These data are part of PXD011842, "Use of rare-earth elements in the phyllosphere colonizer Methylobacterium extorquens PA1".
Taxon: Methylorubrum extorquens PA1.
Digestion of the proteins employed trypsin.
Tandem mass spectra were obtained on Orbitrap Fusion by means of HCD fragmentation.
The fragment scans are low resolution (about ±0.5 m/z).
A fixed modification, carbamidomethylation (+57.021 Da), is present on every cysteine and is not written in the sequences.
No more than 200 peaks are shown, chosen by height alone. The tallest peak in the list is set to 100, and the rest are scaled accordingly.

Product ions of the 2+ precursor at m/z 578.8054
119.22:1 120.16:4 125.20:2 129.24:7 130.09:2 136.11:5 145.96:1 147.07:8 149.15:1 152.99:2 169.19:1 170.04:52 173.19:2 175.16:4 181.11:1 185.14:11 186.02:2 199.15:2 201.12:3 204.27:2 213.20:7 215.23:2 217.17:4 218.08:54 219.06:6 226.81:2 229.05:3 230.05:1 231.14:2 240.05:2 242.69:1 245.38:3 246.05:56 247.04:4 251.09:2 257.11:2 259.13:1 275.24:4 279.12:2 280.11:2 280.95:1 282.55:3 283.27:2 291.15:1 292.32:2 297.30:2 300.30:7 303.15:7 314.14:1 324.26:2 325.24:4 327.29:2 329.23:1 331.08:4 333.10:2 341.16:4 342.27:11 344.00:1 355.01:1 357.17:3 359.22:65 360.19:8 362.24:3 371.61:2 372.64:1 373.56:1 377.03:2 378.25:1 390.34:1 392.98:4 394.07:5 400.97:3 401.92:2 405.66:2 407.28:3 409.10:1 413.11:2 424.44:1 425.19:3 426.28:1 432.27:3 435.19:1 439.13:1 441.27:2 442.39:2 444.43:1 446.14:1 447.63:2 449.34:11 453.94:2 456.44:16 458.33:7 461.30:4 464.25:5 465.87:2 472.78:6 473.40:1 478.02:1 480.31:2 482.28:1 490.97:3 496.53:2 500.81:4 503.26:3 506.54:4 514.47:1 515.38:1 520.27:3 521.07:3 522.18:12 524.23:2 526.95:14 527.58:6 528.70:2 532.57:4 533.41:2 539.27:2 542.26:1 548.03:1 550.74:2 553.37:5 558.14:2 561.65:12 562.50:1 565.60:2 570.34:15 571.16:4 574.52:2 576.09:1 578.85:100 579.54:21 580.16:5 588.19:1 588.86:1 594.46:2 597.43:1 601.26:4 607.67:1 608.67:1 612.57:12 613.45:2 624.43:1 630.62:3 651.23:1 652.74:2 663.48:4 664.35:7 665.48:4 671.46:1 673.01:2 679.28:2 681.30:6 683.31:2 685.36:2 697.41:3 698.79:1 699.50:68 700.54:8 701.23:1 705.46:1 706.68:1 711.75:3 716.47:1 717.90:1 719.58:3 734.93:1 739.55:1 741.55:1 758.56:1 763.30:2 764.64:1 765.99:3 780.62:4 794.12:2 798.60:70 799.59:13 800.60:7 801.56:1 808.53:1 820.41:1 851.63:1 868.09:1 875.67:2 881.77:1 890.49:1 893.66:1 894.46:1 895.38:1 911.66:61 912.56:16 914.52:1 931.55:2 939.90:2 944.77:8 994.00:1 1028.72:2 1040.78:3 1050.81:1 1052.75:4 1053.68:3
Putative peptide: NMLVSYSSKK - very strong
Modified residues: none; Mass error: +0.4 ppm; Share of listed intensity explained: 46%; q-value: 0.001; Protein match: Aldehyde dehydrogenase (aldA, A0A1S1P1Q5); Protein's organism: Methylorubrum extorquens; Measured neutral mass: 1155.596 Da
Peak identities:
m/z 798.60: y7
m/z 699.50: y6
m/z 359.22: b3
m/z 911.66: y8
m/z 246.05: b2
m/z 218.08: a2
m/z 912.56: y8 isotope
m/z 456.44: y8^2+
m/z 799.59: y7 isotope
m/z 612.57: y5
m/z 522.18: y9^2+
m/z 342.27: b3-NH3
m/z 449.34: y4
m/z 700.54: y6 isotope
m/z 360.19: b3 isotope
m/z 147.07: y1
m/z 129.24: y1-H2O
m/z 458.33: b4
m/z 136.11: imm(Y)
m/z 275.24: y2
m/z 362.24: y3
m/z 441.27: b4-NH3
m/z 613.45: y5 isotope
m/z 594.46: y5-H2O